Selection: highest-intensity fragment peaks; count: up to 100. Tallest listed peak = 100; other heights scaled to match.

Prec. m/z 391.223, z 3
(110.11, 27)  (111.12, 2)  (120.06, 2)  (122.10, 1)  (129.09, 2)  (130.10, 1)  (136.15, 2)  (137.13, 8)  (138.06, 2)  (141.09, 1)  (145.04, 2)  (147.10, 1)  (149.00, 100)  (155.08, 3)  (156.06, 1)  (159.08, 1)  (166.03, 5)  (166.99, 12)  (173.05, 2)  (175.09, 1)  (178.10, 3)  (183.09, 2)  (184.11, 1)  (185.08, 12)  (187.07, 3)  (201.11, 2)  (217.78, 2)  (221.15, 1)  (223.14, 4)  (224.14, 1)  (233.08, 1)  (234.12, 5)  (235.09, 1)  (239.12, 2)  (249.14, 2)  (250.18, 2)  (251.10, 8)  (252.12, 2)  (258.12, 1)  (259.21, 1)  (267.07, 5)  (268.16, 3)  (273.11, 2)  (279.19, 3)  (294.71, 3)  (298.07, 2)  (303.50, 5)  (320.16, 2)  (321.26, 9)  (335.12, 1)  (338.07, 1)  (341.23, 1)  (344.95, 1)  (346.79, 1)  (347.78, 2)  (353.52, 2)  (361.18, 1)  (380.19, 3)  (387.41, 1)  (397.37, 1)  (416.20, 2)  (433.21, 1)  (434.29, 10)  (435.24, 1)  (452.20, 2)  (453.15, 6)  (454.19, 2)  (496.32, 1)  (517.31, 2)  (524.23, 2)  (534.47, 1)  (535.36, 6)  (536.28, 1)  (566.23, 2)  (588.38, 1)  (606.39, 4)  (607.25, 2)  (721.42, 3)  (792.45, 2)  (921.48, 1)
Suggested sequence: LHEADATLK[+8.0142]R[+10.0083] - very high, 99%
Modifications: a heavy SILAC label on K9 and a heavy SILAC label on R10 | Share of listed intensity explained: 32% | Protein's organism: Homo sapiens | Order taken from the database: L1-H2
Fragment ions: 110.11 = immonium H | 166.99 = y1-H2O+ | 185.08 = y1+ | 223.14 = a2+ | 251.10 = b2+ | 294.71 = y5-H2O++ | 321.26 = y2+ | 380.19 = b3+ | 434.29 = y3+ | 435.24 = y3+ M+1 | 452.20 = y8-H2O++ | 535.36 = y4+ | 536.28 = y4+ M+1 | 606.39 = y5+ | 607.25 = y5+ M+1 | 721.42 = y6+

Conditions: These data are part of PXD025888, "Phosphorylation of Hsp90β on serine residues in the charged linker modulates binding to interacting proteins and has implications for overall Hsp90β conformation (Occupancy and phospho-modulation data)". organism=Homo sapiens. Acquisition instrument: Orbitrap Fusion. Fragment masses are of low resolution, good to about 0.5 m/z.